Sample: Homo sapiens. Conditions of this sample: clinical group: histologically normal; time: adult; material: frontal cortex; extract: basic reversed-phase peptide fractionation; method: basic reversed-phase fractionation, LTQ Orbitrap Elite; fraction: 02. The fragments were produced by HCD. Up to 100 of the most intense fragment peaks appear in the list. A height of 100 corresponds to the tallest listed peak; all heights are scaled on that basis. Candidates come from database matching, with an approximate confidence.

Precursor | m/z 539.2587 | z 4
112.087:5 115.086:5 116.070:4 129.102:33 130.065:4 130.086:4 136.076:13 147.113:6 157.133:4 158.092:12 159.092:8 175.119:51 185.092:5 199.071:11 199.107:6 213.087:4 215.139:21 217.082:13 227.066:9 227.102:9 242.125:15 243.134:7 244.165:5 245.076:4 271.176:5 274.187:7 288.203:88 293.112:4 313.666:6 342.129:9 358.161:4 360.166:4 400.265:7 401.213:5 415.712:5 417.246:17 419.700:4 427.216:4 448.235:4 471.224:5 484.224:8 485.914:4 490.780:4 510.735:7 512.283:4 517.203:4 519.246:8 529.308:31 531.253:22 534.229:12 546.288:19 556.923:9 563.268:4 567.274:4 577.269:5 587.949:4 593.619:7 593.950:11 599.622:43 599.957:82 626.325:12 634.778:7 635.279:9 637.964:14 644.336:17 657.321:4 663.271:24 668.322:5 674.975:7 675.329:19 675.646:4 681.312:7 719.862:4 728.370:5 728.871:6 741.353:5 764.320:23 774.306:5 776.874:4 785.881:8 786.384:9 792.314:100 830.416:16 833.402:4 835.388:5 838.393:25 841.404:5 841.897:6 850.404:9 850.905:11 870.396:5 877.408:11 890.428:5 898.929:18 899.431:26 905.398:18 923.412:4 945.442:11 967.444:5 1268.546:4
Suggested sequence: IEDPEDRKPEDWDERPK
Probability: 0.99
Modifications: none
Theoretical neutral mass: 2153.0025 Da
Mass error: +1.5 ppm
Intensity explained: 39%
Protein's organism: Homo sapiens
Fragment annotation: 599.957 = y14 3+ isotope | 599.622 = y14 3+ | 129.102 = y1-H2O | 529.308 = y4 | 899.431 = y14 2+ isotope | 215.139 = a2 | 898.929 = y14 2+ | 644.336 = y5 | 830.416 = y6 | 637.964 = y15 3+ | 626.325 = y5-H2O | 850.905 = y13 2+ isotope | 945.442 = y7 | 786.384 = y12 2+ isotope | 342.129 = internal EDP | 850.404 = y13 2+ | 159.092 = Imm-W | 785.881 = y12 2+ | 243.134 = b2 | 400.265 = y3 | 313.666 = y5-H2O 2+ | 841.897 = y13-NH3 2+ | 147.113 = y1 | 728.871 = y11 2+ isotope | 112.087 = Imm-R-NH3 | 728.370 = y11 2+ | 415.712 = y6 2+ | 577.269 = y9-H2O 2+ | 244.165 = y2 | 841.404 = y13-H2O 2+ | 130.086 = y1-NH3 | 512.283 = y4-NH3 | 567.274 = y13 3+ | 358.161 = b3 | 719.862 = y11-NH3 2+ | 485.914 = y11 3+ | 776.874 = y12-H2O 2+